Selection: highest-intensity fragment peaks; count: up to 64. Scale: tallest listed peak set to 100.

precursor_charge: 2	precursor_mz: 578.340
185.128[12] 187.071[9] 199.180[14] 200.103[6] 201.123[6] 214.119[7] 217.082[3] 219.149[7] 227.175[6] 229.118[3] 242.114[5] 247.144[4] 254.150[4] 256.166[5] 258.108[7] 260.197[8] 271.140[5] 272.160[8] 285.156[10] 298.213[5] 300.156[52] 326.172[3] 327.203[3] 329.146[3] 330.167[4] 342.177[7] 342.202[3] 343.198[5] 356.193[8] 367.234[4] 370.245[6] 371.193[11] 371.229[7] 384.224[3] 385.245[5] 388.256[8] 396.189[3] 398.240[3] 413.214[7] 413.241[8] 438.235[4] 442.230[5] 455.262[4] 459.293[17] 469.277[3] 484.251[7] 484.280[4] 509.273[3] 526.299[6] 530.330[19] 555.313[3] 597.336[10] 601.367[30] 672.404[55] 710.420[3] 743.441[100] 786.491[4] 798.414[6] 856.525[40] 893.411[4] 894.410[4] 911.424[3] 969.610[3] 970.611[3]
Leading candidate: ADIIAAAAAQIK (confidence 0.99)
PTMs: none; Chemical formula: C51H90N14O16; Share of listed intensity explained: 77%; Backbone bonds with an ion: 9 of 11; Precursor neutral mass: 1154.665 Da; Stretches of unproven order: A1-D2, I11-K12
Interpreted peaks: [(743.441, "y8"), (672.404, "y7"), (300.156, "b3"), (856.525, "y9"), (601.367, "y6"), (530.330, "y5"), (459.293, "y4"), (199.180, "int(II-CO)"), (185.128, "int(IA)"), (285.156, "int(AAAA)"), (187.071, "b2"), (260.197, "y2"), (388.256, "y3"), (413.241, "b4"), (272.160, "a3"), (371.229, "y3-NH3"), (214.119, "int(AAA)"), (342.177, "int(AAAQ)"), (370.245, "y3-H2O"), (227.175, "int(II)"), (200.103, "int(AQ)"), (201.123, "int(DI-CO)"), (271.140, "int(AAQ)"), (385.245, "a4"), (256.166, "int(IAA)"), (298.213, "int(IIA)"), (484.280, "b5"), (555.313, "b6"), (970.611, "y10 13C"), (342.202, "int(DII)"), (229.118, "int(DI)"), (969.610, "y10"), (327.203, "int(IAAA)"), (384.224, "int(AAQI)")]

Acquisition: In terms of species, the sample is from Chlorobaculum tepidum TLS. Recorded for this sample: material: extracellular sulfur globules; time: 20 hours post incubation. The proteins were cleaved with trypsin. Peptides were fragmented with HCD.